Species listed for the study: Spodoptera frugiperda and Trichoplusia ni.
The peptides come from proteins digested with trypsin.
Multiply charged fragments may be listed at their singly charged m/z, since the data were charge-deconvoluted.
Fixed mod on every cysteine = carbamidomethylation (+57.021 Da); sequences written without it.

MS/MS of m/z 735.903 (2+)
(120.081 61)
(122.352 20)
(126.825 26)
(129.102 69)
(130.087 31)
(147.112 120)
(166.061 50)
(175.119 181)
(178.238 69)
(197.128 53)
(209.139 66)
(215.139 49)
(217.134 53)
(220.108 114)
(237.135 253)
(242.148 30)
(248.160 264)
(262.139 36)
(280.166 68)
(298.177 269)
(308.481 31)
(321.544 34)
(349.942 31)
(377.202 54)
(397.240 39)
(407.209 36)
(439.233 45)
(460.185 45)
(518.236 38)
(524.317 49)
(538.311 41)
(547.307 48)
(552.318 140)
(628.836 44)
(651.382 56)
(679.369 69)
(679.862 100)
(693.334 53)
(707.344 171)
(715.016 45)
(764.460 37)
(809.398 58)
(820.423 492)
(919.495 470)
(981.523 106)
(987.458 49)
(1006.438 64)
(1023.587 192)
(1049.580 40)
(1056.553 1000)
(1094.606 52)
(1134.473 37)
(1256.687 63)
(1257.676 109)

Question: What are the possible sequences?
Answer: ITTVHVICGLETK (confident, 99%)

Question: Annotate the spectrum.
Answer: y9 1056.553; y7 820.423; y8 919.495; b3-H2O 298.177; y2 248.160; VH internal 237.135; y6 707.344; b5 552.318; y1 147.112; b9 981.523; y1-H2O 129.102; y12++ 679.369; VH-CO internal 209.139; y11 1256.687; b6 651.382; y3 377.202; b2-H2O 197.128; b10 1094.606; a5 524.317; b2 215.139; y5 547.307; TTVH internal 439.233; CGLE internal 460.185; y11++ 628.836; b4-H2O 397.240; b7 764.460; y1-NH3 130.087

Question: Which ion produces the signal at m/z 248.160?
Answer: The signal at m/z 248.160 is annotated y2: the last 2 residues (TK), charge 1+.

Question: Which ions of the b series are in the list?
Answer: b2, b5, b6, b7, b9 and b10.

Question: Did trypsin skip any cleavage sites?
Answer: None were missed.

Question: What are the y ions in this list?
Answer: y1, y2, y3, y5, y6, y7, y8, y9, y11 and y12.